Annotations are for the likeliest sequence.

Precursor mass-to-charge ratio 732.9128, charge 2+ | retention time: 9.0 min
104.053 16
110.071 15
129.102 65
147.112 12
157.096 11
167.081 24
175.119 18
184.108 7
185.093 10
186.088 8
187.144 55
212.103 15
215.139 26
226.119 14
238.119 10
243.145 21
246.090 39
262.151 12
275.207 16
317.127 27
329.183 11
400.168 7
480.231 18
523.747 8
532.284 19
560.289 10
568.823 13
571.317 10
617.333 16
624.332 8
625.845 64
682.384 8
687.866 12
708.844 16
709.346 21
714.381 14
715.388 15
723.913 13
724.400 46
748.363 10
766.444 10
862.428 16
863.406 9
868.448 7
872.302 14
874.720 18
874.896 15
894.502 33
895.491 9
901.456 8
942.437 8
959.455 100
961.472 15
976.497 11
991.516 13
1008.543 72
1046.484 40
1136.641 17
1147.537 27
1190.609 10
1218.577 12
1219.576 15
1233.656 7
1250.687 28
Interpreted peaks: 129.102 = y1-H2O; 147.112 = y1; 187.144 = a2; 215.139 = b2; 243.145 = internal NK; 275.207 = y2; 329.183 = b3; 480.231 = b9-NH3++; 568.823 = y10++; 571.317 = b5; 617.333 = y11-NH3++; 625.845 = y11++; 682.384 = y12++; 723.913 = parent-H2O++; 724.400 = parent-NH3++; 766.444 = y6; 894.502 = y8; 959.455 = b9-NH3; 991.516 = y9-NH3; 1008.543 = y9; 1136.641 = y10; 1190.609 = b11; 1233.656 = y11-NH3; 1250.687 = y11
Proposed sequence: TINKNGAYNTLKK, 0.99
Formula: C64H109N19O20 | Mass error: +1.0 ppm | Matched intensity: 54% | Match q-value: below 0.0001 | Observed mass: 1463.811 Da | Residues the ladder does not order: G6-A7, Y8-L11
Probably co-isolated: MNATSPNTDANTAR [z=2] - 175.119 = y1; 246.090 = b2; 317.127 = b3; 532.284 = y5; 1046.484 = y10; 1147.537 = y11

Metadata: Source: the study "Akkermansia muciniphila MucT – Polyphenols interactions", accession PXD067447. Sample: Akkermansia muciniphila ATCC BAA-835. Sample conditions: strain: MucT (ATCC BAA-835); material: cells; medium: basal medium; treatment: vehicle control; time: 12 h. Protease: trypsin. Instrument = Orbitrap Exploris 480; fragmentation = HCD.